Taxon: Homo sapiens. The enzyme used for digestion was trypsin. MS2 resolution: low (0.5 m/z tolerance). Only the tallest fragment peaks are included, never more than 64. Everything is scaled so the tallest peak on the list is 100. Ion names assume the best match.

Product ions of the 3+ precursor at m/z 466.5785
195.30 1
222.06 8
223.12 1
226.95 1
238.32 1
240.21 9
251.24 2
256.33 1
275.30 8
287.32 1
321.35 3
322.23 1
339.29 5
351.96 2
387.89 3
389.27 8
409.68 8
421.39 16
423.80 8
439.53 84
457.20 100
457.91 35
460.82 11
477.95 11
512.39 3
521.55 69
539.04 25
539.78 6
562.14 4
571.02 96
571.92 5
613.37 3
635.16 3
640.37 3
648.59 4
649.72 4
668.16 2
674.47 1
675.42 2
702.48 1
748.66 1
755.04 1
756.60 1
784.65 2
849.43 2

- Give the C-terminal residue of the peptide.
  R = arginine.

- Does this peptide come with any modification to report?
  Yes, the peptide has oxidation on M9.

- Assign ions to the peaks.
  421.39 -> y6^2, 477.95 -> y7^2 +I, 521.55 -> y8^2 +S, 571.02 -> y9^2 +V, 635.16 -> y10^2 +K, 423.80 -> y10^3, 849.43 -> b7, 512.39 -> y8-18^2, 339.29 -> b3-18, 275.30 -> y4^2 or y6-18^3

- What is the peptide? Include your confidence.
  * EKVSIYEAM[Oxidation]RR - confident, 99%